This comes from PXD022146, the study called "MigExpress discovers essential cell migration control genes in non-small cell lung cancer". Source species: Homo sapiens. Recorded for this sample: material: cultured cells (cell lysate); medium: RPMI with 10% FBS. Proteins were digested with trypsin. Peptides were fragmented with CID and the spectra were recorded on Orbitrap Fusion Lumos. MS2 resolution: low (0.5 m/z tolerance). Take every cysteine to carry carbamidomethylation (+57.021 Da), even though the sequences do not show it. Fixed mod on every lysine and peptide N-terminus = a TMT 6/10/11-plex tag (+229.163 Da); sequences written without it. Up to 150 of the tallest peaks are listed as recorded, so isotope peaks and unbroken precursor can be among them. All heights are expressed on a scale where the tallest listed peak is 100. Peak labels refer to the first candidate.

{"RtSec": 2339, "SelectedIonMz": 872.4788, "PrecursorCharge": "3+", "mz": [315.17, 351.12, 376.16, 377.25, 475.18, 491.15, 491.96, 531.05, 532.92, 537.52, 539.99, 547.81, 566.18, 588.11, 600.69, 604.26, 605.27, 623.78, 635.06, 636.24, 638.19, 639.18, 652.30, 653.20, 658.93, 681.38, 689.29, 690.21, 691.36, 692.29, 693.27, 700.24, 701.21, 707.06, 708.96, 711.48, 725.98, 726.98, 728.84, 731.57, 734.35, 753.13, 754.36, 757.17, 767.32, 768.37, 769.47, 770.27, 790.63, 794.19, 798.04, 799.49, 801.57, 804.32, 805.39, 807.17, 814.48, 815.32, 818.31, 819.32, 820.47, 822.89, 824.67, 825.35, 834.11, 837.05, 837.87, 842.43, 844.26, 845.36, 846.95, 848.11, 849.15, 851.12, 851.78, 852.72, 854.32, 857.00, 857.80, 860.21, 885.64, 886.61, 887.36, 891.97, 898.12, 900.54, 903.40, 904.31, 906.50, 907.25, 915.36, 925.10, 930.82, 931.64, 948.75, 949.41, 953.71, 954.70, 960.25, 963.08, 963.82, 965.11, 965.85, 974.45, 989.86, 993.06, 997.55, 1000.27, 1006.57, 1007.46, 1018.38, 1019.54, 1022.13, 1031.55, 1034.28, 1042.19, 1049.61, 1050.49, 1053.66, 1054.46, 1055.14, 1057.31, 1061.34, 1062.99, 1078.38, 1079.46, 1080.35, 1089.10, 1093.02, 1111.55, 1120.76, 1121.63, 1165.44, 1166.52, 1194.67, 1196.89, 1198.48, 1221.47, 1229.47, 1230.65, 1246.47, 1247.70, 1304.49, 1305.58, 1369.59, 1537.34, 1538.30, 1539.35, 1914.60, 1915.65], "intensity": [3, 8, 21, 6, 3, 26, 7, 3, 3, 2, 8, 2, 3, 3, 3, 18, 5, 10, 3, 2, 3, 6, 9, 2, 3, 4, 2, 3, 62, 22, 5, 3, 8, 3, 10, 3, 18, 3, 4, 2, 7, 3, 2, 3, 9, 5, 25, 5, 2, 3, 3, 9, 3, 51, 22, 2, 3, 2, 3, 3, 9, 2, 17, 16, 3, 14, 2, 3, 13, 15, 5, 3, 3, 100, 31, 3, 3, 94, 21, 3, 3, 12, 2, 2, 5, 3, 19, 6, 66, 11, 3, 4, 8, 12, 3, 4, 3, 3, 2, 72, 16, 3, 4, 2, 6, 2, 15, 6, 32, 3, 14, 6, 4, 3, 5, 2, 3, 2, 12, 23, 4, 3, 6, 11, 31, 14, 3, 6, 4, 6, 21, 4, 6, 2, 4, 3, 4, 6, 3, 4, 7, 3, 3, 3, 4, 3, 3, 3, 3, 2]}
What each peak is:
376.16: y1 +K
491.15: y2 +D
604.26: y3 +I
691.36: y4 +S
804.32: y5 +I
903.40: y6 +V
1018.38: y7 +D
1165.44: y8 +M(ox)
1369.59: y10 +GF
769.47: y12 2+ +PA
851.12: y13 2+ +Y
701.21: b4
814.48: b5 +I
915.36: b6 +T
1078.38: b7 +Y
623.78: b9 2+ +PA
652.30: b10 2+ +G
725.98: b11 2+ +F
799.49: b12 2+ +M(ox)
857.00: b13 2+ +D
906.50: b14 2+ +V
963.08: b15 2+ +I
1006.57: b16 2+ +S
1062.99: b17 2+ +I
1120.76: b18 2+ +D
997.55: b16-H2O 2+
1054.46: b17-NH3 2+ or b17-H2O 2+
377.25: y1 13C
491.96: y2 13C
605.27: y3 13C
692.29: y4 13C
805.39: y5 13C
904.31: y6 13C
1019.54: y7 13C
1079.46: b7 13C
1166.52: y8 13C
First choice: VRTDITYPAGFM(ox)DVISIDK (very strong, 99%)
Chemical formula: C112[13C]8H193N25[15N]2O35S
Calculated mass: 2614.4082 Da
Mass error: +2.4 ppm
Intensity explained: 60%
Cleavages seen: 14 of 18
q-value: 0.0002
Protein's organism: Homo sapiens
Measured neutral mass: 2614.415 Da
Residues whose order the peaks leave open: V1-D4, P8-A9